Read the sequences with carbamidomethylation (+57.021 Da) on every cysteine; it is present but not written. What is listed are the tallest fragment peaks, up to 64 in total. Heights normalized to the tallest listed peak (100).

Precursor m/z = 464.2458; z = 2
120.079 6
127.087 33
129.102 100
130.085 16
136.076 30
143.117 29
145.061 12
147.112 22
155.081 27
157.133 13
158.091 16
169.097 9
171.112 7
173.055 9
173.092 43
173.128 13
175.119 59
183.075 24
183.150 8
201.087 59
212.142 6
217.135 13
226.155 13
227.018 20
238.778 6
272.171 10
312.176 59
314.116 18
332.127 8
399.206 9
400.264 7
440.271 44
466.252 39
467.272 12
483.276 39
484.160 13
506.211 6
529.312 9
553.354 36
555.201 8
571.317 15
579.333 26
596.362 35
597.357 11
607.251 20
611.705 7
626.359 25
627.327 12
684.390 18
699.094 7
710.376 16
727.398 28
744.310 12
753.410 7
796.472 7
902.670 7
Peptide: EAMLK(carb)HR
Probability correct: 0.90
Runners-up: nothing close
Mods: carbamylation on K5
Theoretical neutral mass: 926.4756 Da
Error: +1.5 ppm
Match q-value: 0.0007
Stretches of unproven order: E1-A2
Peak assignments:
120.079 6 ?
127.087 33 ?
129.102 100 ?
130.085 16 ?
136.076 30 ?
143.117 29 ?
145.061 12 ?
147.112 22 ?
155.081 27 ?
157.133 13 ?
158.091 16 y1-NH3
169.097 9 ?
171.112 7 ?
173.055 9 ?
173.092 43 a2
173.128 13 ?
175.119 59 y1
183.075 24 b2-H2O
183.150 8 ?
201.087 59 b2
212.142 6 ?
217.135 13 ?
226.155 13 ?
227.018 20 ?
238.778 6 ?
272.171 10 ?
312.176 59 y2
314.116 18 b3-H2O
332.127 8 b3
399.206 9 ?
400.264 7 ?
440.271 44 ?
466.252 39 y3-NH3
467.272 12 ?
483.276 39 y3
484.160 13 ?
506.211 6 ?
529.312 9 ?
553.354 36 ?
555.201 8 ?
571.317 15 ?
579.333 26 y4-NH3
596.362 35 y4
597.357 11 ?
607.251 20 ?
611.705 7 ?
626.359 25 ?
627.327 12 ?
684.390 18 ?
699.094 7 ?
710.376 16 y5-NH3
727.398 28 y5
744.310 12 ?
753.410 7 ?
796.472 7 ?
902.670 7 ?

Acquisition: The sample under study is from Homo sapiens. The proteins had been digested by trypsin. Fragmentation was carried out by HCD, with Orbitrap Exploris 480 as the instrument.